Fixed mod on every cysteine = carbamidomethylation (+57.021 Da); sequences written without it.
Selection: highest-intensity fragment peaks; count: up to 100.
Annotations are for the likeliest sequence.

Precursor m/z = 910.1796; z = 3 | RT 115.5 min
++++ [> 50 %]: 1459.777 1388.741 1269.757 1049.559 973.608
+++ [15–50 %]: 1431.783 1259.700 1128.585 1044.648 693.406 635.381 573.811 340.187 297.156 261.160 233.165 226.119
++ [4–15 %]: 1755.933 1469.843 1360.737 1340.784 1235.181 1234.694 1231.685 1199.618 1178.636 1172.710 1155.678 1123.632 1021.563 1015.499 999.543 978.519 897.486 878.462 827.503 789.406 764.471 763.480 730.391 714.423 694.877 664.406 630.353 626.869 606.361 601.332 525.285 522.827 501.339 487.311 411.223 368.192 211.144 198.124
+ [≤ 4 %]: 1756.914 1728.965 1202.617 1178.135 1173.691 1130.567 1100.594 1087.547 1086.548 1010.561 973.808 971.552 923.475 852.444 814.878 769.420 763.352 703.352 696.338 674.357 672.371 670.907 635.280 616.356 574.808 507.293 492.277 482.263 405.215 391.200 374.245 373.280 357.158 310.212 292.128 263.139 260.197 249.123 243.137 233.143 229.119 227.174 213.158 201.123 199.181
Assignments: y2 at 260.197 | y3 at 373.280 | y4 at 501.339 | y5 at 664.406 | y6 at 763.480 | y8 at 973.608 | y8²⁺ at 487.311 | y9 at 1044.648 | y9²⁺ at 522.827 | y10 at 1172.710 | y11 at 1269.757 | y11²⁺ at 635.381 | y12 at 1340.784 | y12²⁺ at 670.907 | y13 at 1469.843 | y21²⁺ at 1178.135 | y22²⁺ at 1234.694 | b2 at 261.160 | b3 at 374.245 | b5 at 693.406 | b8 at 978.519 | b9 at 1049.559 | b9²⁺ at 525.285 | b10²⁺ at 573.811 | b11 at 1259.700 | b11²⁺ at 630.353 | b12 at 1388.741 | b12²⁺ at 694.877 | b13 at 1459.777 | b13²⁺ at 730.391 | b16 at 1755.933 | b16²⁺ at 878.462 | b21²⁺ at 1178.636 | b22²⁺ at 1235.181 | y10-NH3 at 1155.678 | y11-NH3²⁺ at 626.869 | b10-H2O at 1128.585 | a2 at 233.165 | a9 at 1021.563 | a13 at 1431.783 | internal-PQ-CO at 198.124 | internal-IL-CO at 199.181 | internal-PI at 211.144 | internal-IV at 213.158 | internal-PQ at 226.119 | internal-IL at 227.174 | internal-VY at 263.139 | internal-YQ at 292.128 | internal-APQ at 297.156 | internal-PIV at 310.212 | internal-PIE at 340.187 | internal-PGMA at 357.158 | internal-APQA at 368.192 | internal-VYQ at 391.200 | internal-YQL at 405.215 | internal-APIE at 411.223 | internal-PQAPI at 507.293 | internal-PIVYQ at 601.332 | internal-PQAPIV at 606.361 | internal-PIVYQL at 714.423
Call: FILYRPGMAPIEAPQAPIVYQLLK
Confidence: 99%
PTMs: none
Formula: C131H206N30O31S
Mass error: -0.6 ppm
Cleavages seen: 17 of 23
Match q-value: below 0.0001

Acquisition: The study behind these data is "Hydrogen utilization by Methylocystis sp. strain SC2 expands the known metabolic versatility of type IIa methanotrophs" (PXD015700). The sample under study is from Methylocystis hydrogenophila. Digestion was done with trypsin. The instrument used was Q Exactive.